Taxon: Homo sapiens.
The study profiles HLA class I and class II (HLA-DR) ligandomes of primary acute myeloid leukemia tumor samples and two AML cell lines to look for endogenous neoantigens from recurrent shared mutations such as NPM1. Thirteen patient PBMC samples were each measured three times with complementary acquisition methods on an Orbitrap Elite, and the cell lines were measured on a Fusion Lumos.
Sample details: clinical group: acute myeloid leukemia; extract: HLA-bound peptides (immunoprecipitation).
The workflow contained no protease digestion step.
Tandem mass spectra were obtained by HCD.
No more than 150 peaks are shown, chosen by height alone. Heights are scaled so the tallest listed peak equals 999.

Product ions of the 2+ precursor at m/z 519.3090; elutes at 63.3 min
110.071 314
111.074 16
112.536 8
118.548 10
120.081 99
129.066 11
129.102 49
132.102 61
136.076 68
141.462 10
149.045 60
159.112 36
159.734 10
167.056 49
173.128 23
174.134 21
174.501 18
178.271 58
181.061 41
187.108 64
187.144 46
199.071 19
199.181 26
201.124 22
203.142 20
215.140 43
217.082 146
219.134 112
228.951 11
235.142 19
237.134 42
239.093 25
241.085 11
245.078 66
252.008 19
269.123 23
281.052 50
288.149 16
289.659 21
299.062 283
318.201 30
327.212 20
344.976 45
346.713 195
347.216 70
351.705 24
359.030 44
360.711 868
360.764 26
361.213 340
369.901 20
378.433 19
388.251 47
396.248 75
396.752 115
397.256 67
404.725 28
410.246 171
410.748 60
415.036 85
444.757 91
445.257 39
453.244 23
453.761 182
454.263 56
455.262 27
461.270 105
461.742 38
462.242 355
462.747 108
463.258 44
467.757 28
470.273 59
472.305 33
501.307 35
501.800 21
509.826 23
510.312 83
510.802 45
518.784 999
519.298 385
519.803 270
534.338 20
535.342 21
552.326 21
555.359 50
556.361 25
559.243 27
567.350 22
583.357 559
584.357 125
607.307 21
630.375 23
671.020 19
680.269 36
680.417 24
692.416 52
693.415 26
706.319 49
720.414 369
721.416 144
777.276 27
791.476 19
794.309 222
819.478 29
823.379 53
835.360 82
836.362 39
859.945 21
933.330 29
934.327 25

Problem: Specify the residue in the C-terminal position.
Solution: L/I, leucine or isoleucine.

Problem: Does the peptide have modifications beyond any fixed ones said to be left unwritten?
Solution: No, nothing to report.

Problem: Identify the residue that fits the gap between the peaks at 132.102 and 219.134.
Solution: The residue matching the gap of 87.032 is serine (S), residue mass 87.032.

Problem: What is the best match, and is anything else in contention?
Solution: ERAIIHVSL
Certainty: high
Lower-ranked matches: REAIIHVSL, very low

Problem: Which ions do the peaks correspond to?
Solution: 132.102 [y1 +L], 219.134 [y2 +S], 318.201 [y3 +V], 470.273 [b4], 583.357 [b5 +I], 720.414 [b6 +H], 360.711 [b6^2+], 819.478 [b7 +V], 410.246 [b7^2+], 453.761 [b8^2+ +S], 201.124 [y2-H2O], 269.123 [b2-NH3], 453.244 [b4-NH3], 351.705 [b6-H2O^2+], 444.757 [b8-H2O^2+], 555.359 [a5], 692.416 [a6], 510.802 [parent-NH3^2+], 159.112 [internal VS-CO], 187.108 [internal VS], 237.134 [internal HV], 110.071 [immonium H], 111.074 [immonium H M+1], 361.213 [b6^2+ M+1], 410.748 [b7^2+ M+1], 445.257 [b8-H2O^2+ M+1], 454.263 [b8^2+ M+1], 556.361 [a5 M+1], 584.357 [b5 M+1], 693.415 [a6 M+1], 721.416 [b6 M+1]

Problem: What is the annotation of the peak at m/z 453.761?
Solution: mz=453.761; ion=b8^2+; description=the first 8 residues (ERAIIHVS), charge 2+

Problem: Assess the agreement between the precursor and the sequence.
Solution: With a calculated m/z of 519.3087, the error comes to +0.5 ppm.